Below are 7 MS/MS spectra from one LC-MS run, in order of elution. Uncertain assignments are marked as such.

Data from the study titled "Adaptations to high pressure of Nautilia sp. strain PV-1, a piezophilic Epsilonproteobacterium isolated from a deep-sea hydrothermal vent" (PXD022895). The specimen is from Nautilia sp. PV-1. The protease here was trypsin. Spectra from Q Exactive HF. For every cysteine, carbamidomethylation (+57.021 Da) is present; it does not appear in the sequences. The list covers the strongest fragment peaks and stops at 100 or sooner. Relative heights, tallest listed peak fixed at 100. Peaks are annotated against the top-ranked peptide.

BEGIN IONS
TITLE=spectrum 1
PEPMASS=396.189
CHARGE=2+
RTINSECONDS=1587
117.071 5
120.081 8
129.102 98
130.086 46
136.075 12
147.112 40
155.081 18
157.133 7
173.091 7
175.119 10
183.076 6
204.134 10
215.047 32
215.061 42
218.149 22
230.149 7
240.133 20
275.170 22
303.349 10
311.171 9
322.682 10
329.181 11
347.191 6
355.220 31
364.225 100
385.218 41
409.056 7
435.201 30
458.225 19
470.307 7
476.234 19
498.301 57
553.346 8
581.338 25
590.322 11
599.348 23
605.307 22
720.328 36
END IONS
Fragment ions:
* 147.112 = y1 +K
* 204.134 = y2 +G
* 275.170 = y3 +A
* 435.201 = y4 +C
* 605.307 = y6 +GL
* 720.328 = y7 +D
* 129.102 = y1-H2O
* 130.086 = y1-NH3
Candidates:
1) ADGLCAGK, probability 95%
Monoisotopic mass: 790.3643 Da | Bond coverage: 6 of 7 | Residues whose order the peaks leave open: G3-L4

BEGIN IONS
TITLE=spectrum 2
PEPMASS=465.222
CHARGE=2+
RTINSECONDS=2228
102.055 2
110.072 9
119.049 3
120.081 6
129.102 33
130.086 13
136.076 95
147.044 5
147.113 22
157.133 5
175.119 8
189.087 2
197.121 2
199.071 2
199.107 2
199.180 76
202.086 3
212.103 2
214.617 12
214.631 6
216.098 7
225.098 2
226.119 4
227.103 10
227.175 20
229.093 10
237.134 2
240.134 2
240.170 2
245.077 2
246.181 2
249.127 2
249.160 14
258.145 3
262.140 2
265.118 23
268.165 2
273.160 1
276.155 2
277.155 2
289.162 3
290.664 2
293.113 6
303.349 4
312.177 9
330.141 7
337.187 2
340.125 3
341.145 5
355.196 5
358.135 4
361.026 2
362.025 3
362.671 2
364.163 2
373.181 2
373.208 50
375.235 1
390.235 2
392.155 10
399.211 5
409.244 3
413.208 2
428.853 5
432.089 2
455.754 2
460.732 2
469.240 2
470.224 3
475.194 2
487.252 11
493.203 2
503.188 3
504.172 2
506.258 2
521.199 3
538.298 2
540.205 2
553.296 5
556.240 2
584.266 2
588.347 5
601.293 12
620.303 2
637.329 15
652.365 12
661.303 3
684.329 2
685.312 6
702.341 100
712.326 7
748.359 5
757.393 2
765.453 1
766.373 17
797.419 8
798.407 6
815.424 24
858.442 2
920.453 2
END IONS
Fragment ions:
* 147.113 = y1 +K
* 246.181 = y2 +V
* 409.244 = y3 +Y
* 637.329 = y5 +NN
* 766.373 = y6 +E
* 293.113 = b2 +YE
* 521.199 = b4 +NN
* 129.102 = y1-H2O
* 130.086 = y1-NH3
* 506.258 = y4-NH3
* 620.303 = y5-NH3
* 748.359 = y6-H2O
* 503.188 = b4-H2O
* 504.172 = b4-NH3
* 265.118 = a2
* 493.203 = a4
* 340.125 = int(ENN-H2O)
* 358.135 = int(ENN)
* 392.155 = int(NNY)
* 102.055 = immonium E
* 136.076 = immonium Y
Candidates:
1) YENNYVK, probability 80%

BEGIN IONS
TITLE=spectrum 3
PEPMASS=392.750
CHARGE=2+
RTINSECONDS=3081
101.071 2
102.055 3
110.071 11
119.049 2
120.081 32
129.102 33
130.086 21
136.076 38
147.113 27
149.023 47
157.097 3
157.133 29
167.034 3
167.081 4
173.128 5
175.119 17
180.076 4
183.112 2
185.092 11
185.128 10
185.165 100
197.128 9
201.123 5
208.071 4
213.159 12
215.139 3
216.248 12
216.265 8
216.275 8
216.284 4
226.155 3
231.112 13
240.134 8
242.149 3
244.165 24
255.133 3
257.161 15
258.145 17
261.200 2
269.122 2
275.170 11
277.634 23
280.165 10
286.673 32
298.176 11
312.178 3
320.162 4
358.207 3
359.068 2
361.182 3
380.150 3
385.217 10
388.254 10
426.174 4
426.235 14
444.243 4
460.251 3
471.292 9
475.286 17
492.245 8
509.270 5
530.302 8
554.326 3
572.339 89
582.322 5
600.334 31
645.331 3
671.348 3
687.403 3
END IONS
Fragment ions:
* 147.113 = y1 +K
* 275.170 = y2 +Q
* 388.254 = y3 +I
* 475.286 = y4 +S
* 572.339 = y5 +P
* 286.673 = y5++
* 213.159 = b2 +VI
* 129.102 = y1-H2O
* 130.086 = y1-NH3
* 257.161 = y2-H2O
* 258.145 = y2-NH3
* 554.326 = y5-H2O
* 185.165 = a2
* 280.165 = int(IPS-H2O)
* 298.176 = int(IPS)
* 426.235 = int(PSIQ)
* 101.071 = immonium Q
Candidates:
1) VIPSIQK, probability 85%
Monoisotopic mass: 783.4854 Da | Bond coverage: 5 of 6 | Residues whose order the peaks leave open: V1-I2

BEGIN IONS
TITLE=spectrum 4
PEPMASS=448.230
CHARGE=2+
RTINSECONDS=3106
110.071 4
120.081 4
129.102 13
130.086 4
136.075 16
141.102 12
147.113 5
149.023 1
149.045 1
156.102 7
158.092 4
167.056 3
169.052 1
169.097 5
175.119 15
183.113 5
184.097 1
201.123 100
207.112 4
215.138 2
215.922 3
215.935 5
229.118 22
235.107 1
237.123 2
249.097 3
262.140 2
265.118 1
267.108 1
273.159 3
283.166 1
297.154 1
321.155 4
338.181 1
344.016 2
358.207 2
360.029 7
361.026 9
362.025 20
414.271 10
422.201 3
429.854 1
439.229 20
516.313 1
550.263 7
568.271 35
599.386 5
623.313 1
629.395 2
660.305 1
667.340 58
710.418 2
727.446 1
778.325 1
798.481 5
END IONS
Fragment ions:
* 175.119 = y1 +R
* 338.181 = y2 +Y
* 439.229 = y3 +T
* 568.271 = y4 +E
* 667.340 = y5 +V
* 229.118 = b2 +DI
* 158.092 = y1-NH3
* 321.155 = y2-NH3
* 422.201 = y3-NH3
* 550.263 = y4-H2O
* 201.123 = a2
* 237.123 = int(TY-CO)
* 265.118 = int(TY)
* 136.075 = immonium Y
Candidates:
1) DIVETYR, probability 90%
Monoisotopic mass: 894.4447 Da | Bond coverage: 5 of 6 | Residues whose order the peaks leave open: D1-I2

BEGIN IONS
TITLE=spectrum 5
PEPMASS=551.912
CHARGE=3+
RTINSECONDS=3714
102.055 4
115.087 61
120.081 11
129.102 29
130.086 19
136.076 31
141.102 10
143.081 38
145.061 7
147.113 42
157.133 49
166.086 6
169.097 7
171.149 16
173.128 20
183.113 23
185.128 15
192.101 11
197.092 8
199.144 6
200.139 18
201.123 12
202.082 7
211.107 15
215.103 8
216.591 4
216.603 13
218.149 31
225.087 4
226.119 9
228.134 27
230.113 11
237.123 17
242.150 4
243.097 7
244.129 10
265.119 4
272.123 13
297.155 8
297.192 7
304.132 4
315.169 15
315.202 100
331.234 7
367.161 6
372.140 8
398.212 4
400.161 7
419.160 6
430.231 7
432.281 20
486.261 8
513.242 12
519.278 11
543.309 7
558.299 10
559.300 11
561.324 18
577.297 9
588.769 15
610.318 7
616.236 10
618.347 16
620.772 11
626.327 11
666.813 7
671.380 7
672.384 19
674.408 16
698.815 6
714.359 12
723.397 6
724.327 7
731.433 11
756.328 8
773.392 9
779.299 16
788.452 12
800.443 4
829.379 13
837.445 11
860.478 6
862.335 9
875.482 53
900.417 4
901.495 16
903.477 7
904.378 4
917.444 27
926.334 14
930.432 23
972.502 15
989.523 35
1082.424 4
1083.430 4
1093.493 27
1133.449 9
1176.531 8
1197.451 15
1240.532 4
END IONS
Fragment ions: no assignments
Candidates: none found

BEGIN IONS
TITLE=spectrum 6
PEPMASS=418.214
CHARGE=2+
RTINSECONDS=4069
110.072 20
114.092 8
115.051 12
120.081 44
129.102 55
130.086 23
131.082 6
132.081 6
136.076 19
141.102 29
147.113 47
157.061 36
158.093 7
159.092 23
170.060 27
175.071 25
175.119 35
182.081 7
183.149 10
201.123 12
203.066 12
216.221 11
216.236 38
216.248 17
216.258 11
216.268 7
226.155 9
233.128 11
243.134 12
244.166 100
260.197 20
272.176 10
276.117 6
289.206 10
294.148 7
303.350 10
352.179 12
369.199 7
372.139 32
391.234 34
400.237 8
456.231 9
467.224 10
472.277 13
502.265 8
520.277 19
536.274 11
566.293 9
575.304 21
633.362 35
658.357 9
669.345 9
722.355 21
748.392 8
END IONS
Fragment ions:
* 147.113 = y1 +K
* 244.166 = y2 +P
* 391.234 = y3 +F
* 520.277 = y4 +E
* 633.362 = y5 +L
* 748.392 = y6 +D
* 203.066 = b2 +SD
* 129.102 = y1-H2O
* 130.086 = y1-NH3
* 226.155 = y2-H2O
* 502.265 = y4-H2O
* 175.071 = a2
* 120.081 = immonium F
Candidates:
1) SDLEFPK, probability 95%
Monoisotopic mass: 834.4123 Da | Bond coverage: 6 of 6 | Residues whose order the peaks leave open: none

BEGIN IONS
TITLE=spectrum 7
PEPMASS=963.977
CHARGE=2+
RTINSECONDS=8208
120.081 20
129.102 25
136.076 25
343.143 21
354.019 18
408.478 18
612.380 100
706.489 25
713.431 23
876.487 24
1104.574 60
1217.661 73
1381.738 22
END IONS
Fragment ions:
* 612.380 = y5
* 713.431 = y6 +T
* 876.487 = y7 +Y
* 1104.574 = y9 +NN
* 1217.661 = y10 +L
* 343.143 = b3-H2O
* 136.076 = immonium Y
Candidates:
1) ISCWYLNNYTPLNLR, probability 90%
Monoisotopic mass: 1925.9458 Da | Bond coverage: 5 of 14 | Residues whose order the peaks leave open: I1-Y5, P11-R15